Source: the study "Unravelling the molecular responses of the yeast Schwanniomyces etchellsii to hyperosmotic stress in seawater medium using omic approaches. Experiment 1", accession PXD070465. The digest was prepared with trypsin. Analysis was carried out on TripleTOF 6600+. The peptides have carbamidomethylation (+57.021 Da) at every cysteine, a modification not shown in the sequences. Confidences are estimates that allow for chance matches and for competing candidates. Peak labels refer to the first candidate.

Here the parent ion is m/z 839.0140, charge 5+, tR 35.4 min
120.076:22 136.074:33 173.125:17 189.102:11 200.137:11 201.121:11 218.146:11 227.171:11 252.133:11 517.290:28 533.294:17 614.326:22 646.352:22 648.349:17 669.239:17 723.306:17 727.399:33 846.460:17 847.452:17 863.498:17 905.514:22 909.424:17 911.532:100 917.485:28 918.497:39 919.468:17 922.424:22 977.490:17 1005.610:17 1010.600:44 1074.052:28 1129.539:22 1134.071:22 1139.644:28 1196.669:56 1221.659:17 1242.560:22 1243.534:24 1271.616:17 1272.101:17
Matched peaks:
- y2 +AK, 218.146
- y5 +AID, 517.290
- y6 +E, 646.352
- y8 +SL, 846.460
- y9 +A, 917.485
- y17^2+, 919.468
- b7, 909.424
- b10 +AFD, 1242.560
- y2-18, 200.137
- y2-17, 201.121
- immonium Y, 136.074
ID: WLEDHDIAFDPSQTKDDLINSVKENSYLASLEAIDAK - 60%